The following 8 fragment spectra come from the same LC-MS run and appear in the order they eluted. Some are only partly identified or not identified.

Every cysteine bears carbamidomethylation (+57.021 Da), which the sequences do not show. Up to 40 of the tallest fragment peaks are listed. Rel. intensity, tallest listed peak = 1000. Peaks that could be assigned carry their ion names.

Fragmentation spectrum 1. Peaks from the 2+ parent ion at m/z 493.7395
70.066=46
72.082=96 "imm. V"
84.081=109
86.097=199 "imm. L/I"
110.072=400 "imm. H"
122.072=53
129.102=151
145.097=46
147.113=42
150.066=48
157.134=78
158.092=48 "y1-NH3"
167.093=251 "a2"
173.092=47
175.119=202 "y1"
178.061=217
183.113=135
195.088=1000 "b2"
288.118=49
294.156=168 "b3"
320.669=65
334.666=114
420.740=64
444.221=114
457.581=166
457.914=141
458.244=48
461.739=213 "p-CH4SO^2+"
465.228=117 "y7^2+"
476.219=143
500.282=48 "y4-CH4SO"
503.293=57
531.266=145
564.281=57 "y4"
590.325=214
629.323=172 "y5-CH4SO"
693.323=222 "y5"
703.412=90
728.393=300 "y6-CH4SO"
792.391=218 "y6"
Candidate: GHVEEM[+15.9949]IR (confidence 0.99)
Elemental formula: C40H67N13O14S; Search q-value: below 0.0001

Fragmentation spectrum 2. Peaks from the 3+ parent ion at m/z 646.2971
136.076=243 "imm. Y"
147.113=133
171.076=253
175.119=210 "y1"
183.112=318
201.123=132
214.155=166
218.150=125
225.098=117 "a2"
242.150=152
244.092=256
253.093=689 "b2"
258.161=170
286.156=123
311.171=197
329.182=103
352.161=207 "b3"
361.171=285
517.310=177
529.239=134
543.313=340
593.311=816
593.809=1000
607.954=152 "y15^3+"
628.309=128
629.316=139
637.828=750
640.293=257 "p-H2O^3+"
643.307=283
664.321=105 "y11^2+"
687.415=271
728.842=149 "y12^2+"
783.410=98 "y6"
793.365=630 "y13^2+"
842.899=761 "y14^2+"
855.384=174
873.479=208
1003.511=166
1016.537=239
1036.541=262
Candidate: DHVEEADRSDQGFYIR (confidence 0.90)
Elemental formula: C82H121N25O30; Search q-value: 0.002

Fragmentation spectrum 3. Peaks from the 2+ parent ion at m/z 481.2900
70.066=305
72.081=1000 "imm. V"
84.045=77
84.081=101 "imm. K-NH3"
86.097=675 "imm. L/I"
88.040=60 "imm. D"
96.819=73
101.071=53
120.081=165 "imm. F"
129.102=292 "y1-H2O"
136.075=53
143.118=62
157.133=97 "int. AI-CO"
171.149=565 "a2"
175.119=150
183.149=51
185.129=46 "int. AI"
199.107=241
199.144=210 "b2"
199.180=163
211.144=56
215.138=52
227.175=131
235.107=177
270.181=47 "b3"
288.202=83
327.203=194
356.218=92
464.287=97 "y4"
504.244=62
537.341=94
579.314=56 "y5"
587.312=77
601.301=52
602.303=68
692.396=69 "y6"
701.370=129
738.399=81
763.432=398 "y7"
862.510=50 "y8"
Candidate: VVAIDFGIK (confidence 0.99)
Elemental formula: C46H76N10O12; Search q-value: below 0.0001

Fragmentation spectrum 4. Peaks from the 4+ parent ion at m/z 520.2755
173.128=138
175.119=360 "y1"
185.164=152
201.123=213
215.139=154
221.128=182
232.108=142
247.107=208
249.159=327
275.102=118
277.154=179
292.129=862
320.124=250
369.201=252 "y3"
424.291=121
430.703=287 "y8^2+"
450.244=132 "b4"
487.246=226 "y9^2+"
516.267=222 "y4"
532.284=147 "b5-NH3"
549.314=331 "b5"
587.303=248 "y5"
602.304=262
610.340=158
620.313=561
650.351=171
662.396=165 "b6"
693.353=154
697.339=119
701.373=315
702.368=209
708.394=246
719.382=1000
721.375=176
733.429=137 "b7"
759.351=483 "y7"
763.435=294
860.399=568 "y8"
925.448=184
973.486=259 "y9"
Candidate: QAHLVLADGTVLTGDAFGHR (confidence 0.99)
Elemental formula: C91H144N28O28; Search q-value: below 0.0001

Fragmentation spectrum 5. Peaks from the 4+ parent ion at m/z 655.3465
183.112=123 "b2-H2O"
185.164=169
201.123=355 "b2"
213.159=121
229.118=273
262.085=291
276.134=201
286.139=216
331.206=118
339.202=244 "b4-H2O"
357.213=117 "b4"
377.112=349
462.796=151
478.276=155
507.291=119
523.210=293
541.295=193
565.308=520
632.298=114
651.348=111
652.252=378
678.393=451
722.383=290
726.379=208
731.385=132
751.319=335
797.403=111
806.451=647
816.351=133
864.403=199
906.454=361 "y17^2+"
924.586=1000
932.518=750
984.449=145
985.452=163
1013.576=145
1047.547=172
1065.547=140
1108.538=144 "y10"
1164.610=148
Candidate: VTVGILHSLTGTM[+15.9949]AISESTLVDTEK (confidence 0.60)

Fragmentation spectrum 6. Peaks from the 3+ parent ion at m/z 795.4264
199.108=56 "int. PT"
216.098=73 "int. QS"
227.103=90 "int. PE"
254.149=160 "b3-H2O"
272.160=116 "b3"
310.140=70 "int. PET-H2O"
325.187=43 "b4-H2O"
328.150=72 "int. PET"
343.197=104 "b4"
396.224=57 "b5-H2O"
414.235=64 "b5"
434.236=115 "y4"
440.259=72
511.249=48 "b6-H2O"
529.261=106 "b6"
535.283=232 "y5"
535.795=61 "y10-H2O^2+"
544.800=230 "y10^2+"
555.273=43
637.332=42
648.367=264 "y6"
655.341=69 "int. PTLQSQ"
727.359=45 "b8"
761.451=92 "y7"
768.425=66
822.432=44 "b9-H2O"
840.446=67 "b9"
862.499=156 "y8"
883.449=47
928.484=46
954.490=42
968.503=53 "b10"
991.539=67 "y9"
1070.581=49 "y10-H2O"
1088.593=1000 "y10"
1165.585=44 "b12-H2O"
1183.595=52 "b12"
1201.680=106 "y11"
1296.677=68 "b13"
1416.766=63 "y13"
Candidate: ASIAADPTLQSQLPETLLTSTAR (confidence 0.99)
Elemental formula: C102H174N28O37; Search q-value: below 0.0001

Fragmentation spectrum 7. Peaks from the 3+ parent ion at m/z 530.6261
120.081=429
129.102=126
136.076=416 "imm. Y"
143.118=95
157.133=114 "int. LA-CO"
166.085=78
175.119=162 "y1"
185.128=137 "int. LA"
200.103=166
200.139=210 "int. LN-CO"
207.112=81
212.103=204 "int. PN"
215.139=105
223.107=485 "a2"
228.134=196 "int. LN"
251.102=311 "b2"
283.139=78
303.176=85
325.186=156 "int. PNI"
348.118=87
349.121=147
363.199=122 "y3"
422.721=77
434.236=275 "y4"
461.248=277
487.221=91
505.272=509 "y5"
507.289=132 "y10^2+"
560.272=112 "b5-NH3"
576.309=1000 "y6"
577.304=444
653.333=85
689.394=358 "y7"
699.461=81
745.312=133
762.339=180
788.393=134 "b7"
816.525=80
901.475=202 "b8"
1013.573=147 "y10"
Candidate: SYLNVPNILAAATSR (confidence 0.99)
Elemental formula: C70H116N20O22; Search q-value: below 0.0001

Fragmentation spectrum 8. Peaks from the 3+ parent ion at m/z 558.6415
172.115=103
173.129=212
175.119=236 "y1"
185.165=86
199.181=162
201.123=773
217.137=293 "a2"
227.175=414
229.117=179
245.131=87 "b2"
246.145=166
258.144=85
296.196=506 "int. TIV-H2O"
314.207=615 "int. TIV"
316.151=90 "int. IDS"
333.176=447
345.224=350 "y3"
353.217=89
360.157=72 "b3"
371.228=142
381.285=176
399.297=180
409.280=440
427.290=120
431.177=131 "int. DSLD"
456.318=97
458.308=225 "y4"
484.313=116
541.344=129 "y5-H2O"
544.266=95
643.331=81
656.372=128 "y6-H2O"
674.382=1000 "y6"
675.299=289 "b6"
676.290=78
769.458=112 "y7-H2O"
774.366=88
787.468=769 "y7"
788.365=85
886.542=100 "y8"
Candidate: MIDSLDLVIDTIVAR (confidence 0.99)
Elemental formula: C73H128N18O24S; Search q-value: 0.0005

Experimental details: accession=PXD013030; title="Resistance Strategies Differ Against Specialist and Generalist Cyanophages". Sample conditions: organism: Synechococcus; treatment: cyanophage infection. Cleaved with trypsin. MS2 spectra: HCD, acquired on Q Exactive.